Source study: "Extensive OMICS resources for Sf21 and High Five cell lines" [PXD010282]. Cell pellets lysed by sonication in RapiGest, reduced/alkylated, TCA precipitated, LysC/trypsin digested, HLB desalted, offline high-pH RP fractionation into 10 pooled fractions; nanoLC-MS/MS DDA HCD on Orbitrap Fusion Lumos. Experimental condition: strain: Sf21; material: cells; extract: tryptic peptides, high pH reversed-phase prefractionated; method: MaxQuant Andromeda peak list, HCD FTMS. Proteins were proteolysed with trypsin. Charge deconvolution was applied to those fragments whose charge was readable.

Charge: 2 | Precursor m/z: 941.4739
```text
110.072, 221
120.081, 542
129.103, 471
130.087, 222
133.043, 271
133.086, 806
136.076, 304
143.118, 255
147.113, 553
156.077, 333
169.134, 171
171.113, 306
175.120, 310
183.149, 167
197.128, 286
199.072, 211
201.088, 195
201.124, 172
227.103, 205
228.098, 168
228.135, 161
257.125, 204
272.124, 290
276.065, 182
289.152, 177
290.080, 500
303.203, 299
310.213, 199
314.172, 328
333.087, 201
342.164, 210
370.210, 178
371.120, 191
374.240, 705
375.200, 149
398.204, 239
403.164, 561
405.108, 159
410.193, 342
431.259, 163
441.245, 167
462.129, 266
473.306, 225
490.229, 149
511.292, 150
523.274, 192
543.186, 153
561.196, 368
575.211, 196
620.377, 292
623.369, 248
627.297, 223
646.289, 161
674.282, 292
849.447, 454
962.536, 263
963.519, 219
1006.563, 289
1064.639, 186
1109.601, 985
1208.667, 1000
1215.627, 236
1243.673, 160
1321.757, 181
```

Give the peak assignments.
{"147.113": "y1", "303.203": "y3", "374.240": "y4", "473.306": "y5", "620.377": "y6", "849.447": "y8", "962.536": "y9", "1109.601": "y10", "1208.667": "y11", "1321.757": "y12", "272.124": "b3", "561.196": "b5", "674.282": "b6", "130.087": "y1-NH3", "543.186": "b5-H2O", "129.103": "a2", "646.289": "a6", "228.135": "VAG internal", "333.087": "GDC(cam) internal", "375.200": "FLN internal", "403.164": "C(cam)EI internal", "405.108": "DC(cam)E internal", "462.129": "GDC(cam)E internal", "490.229": "FLND internal", "120.081": "F immonium", "133.043": "C(cam) immonium"}

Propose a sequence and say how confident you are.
{"VGDC(cam)EIVFLNDFVAGVK": "99%"}

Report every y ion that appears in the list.
y1, y3, y4, y5, y6, y8, y9, y10, y11 and y12.

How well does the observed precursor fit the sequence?
The m/z calculates to 941.4744, so the error is -0.5 ppm.

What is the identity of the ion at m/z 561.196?
It is b5 at m/z 561.196: the first 5 residues (VGDCE), charge 1+.

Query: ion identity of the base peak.
At m/z 1208.667: y11, corresponding to the last 11 residues (VFLNDFVAGVK), charge 1+.